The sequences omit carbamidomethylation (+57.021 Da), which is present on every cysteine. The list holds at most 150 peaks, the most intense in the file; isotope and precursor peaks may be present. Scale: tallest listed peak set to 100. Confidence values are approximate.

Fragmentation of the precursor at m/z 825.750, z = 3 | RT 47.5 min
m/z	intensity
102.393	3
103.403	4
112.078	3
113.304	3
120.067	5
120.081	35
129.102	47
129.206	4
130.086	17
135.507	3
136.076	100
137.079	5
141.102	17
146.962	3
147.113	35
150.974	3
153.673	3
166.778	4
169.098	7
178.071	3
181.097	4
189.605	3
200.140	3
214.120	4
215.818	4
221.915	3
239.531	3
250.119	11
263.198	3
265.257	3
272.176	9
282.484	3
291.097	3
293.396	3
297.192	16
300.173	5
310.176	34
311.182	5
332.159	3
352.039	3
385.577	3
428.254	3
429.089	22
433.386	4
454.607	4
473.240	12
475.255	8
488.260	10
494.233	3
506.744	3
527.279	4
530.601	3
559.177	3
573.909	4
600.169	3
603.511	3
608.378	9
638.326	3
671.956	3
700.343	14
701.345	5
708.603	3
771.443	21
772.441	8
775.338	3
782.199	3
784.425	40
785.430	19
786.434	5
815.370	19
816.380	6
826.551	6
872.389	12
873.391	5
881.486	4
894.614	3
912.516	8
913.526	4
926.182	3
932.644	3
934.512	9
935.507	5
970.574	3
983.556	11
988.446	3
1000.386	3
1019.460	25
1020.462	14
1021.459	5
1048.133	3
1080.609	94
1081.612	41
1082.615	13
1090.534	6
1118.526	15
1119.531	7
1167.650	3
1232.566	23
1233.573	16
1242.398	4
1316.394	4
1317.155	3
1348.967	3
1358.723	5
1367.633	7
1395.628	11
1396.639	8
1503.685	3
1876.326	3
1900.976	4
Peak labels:
120.081  imm(F)
129.102  y1-H2O
130.086  y1-NH3
136.076  imm(Y)
137.079  imm(Y) isotope
141.102  int. PA-CO
147.113  y1
169.098  int. PA
200.140  int. AK
214.120  int. VN
297.192  int. PAK
310.176  y2
311.182  y2 isotope
332.159  b3
473.240  y3
475.255  int. PTLY
488.260  b4
608.378  int. PAKPTL
700.343  b6
701.345  b6 isotope
784.425  y6
785.430  y6 isotope
786.434  y6 2nd isotope
815.370  b7
816.380  b7 isotope
872.389  b8
873.391  b8 isotope
912.516  y7
913.526  y7 isotope
983.556  y8
1019.460  b9
1020.462  b9 isotope
1021.459  b9 2nd isotope
1080.609  y9
1081.612  y9 isotope
1082.615  y9 2nd isotope
1090.534  a10
1118.526  b10
1119.531  b10 isotope
1232.566  b11
1233.573  b11 isotope
1367.633  a12
1395.628  b12
1396.639  b12 isotope
Leading candidate: FPSRPDN(+0.98)GFVNYPAKPTLYYK
Est. probability: 99%
Modified residues: deamidation on N7 | Cleavages seen: 15 of 20 | Protein: Beta-2-glycoprotein 1 (APOH, P02749) | Protein positions: 207-227 | Taxon: Homo sapiens | Neutral mass: 2474.228 Da | Stretches of unproven order: F1-S3, P5-D6, P16-L18

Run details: Sample organism: Homo sapiens. Fragmentation | HCD.